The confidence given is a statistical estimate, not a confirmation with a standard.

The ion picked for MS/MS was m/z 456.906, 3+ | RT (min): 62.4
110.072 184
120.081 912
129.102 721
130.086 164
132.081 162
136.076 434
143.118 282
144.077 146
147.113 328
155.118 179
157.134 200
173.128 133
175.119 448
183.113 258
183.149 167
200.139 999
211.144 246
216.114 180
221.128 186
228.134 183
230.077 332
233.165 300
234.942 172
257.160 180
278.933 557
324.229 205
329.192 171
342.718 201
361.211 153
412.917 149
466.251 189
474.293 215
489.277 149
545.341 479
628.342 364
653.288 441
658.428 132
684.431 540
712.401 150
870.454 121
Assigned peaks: {"175.119": "y1 +R", "329.192": "y3 +GP", "466.251": "y4 +H", "870.454": "y8", "230.077": "b2 +DN", "110.072": "H immonium", "120.081": "F immonium"}
Candidate: DNVVASGFIHGPR
Estimated probability: 0.90
PTMs: none
Molecular formula: C60H93N19O18
Monoisotopic mass: 1367.6946 Da
Protein match: Programmed cell death protein 4 (GEV33_004326, A0A8J6LEK0)
Protein's organism: Tenebrio molitor
Observed mass: 1367.696 Da
Order taken from the database: D1-N2, V3-A5, S6-I9, G11-P12

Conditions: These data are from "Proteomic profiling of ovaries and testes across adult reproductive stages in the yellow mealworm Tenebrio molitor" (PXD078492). Source organism: Tenebrio molitor. Digestion enzyme: trypsin. Instrument used: Q Exactive HF. Fragmentation used: HCD.